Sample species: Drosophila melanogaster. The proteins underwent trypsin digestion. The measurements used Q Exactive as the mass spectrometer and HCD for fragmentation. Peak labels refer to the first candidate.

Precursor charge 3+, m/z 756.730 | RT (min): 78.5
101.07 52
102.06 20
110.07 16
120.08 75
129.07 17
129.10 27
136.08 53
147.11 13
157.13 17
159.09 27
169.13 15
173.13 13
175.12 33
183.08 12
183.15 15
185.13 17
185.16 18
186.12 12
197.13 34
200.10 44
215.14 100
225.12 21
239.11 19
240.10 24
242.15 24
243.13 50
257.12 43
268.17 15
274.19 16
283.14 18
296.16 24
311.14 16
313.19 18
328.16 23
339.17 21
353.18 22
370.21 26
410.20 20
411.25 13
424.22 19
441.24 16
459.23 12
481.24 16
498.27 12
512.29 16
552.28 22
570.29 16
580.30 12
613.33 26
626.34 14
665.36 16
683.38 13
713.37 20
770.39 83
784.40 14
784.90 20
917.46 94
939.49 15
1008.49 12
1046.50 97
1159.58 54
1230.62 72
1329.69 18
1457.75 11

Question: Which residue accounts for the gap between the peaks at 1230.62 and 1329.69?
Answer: The peaks are 99.07 apart, matching valine (V) with residue mass 99.07.

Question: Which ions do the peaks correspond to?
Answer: 175.12 = y1; 274.19 = y2; 411.25 = y3; 512.29 = y4; 626.34 = y5; 713.37 = y6; 770.39 = y7; 917.46 = y8; 459.23 = y8(2+); 1046.50 = y9; 1159.58 = y10; 1230.62 = y11; 1329.69 = y12; 1457.75 = y13; 243.13 = b2; 570.29 = b5; 683.38 = b6; 939.49 = b8; 784.40 = y14-H2O(2+); 784.90 = y14-NH3(2+); 225.12 = b2-H2O; 296.16 = b3-H2O; 424.22 = b4-H2O; 552.28 = b5-H2O; 102.06 = a1; 215.14 = a2; 157.13 = LA-CO internal; 185.13 = LA internal; 200.10 = AQ internal; 239.11 = TH internal; 242.15 = QI internal; 257.12 = QQ internal; 313.19 = LAQ internal; 328.16 = AQQ internal; 370.21 = QQI internal; 441.24 = LAQQ internal; 498.27 = QQIQ internal; 101.07 = imm Q; 110.07 = imm H; 120.08 = imm F

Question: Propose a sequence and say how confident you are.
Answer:
- ELAQQIQQVAIEFGSNTHVR (confidence 99%)

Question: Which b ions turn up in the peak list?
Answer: b2, b5, b6 and b8.

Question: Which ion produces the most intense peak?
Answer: The peak at m/z 215.14 is the ion a2, which here means the first 2 residues (EL), charge 1+, minus CO.